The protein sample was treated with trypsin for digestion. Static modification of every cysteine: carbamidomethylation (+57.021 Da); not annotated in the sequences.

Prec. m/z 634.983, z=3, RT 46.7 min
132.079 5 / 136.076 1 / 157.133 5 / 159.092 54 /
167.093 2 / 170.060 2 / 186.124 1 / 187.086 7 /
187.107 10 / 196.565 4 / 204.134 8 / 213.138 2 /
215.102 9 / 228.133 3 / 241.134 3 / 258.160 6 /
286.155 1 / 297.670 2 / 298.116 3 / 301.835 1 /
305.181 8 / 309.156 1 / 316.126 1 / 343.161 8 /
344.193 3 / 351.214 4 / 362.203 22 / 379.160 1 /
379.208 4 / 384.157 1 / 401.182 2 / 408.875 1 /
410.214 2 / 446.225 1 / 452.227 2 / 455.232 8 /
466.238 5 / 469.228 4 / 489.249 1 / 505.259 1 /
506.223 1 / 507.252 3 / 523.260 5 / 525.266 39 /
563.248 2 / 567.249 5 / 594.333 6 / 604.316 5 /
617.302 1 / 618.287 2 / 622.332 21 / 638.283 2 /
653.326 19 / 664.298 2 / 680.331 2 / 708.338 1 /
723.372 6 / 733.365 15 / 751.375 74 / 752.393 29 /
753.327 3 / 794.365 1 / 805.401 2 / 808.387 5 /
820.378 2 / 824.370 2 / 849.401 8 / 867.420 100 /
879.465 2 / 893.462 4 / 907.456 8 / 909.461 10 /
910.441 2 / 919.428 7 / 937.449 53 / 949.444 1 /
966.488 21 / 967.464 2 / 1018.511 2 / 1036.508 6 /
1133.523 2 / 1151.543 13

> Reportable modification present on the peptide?
No, nothing to report.

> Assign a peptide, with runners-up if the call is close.
1) ALGHSGVEWVDVQYGTGK 99%

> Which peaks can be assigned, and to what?
867.420 [y8], 751.375 [b8], 159.092 [immonium W], 937.449 [b9], 525.266 [y5], 752.393 [y7], 362.203 [y4], 622.332 [b7], 966.488 [y9], 653.326 [y6], 733.365 [b8-H2O], 1151.543 [b11], 187.107 [y2-NH3], 909.461 [a9], 215.102 [internal-VD], 907.456 [y17-H2O++], 849.401 [y8-H2O], 343.161 [internal-DVQ], 305.181 [y3], 204.134 [y2], 594.333 [a7], 1036.508 [b10], 723.372 [a8], 258.160 [internal-WV-CO], 466.238 [b5], 604.316 [b7-H2O], 157.133 [a2], 523.260 [b6], 469.228 [b9++], 379.208 [b4], 351.214 [a4], 298.116 [internal-EW-H2O], 344.193 [y4-H2O], 228.133 [internal-VQ], 507.252 [y5-H2O], 401.182 [internal-WVD], 1133.523 [b11-H2O], 1018.511 [b10-H2O], 186.124 [y2-H2O], 136.076 [immonium Y], 506.223 [internal-DVQY], 316.126 [internal-EW], 379.160 [internal-YGTG], 286.155 [internal-WV]

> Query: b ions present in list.
b4, b5, b6, b7, b8, b9, b10 and b11.

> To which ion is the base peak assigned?
The m/z 867.420 peak is y8, meaning the last 8 residues (DVQYGTGK), charge 1+.

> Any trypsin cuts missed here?
Zero missed sites.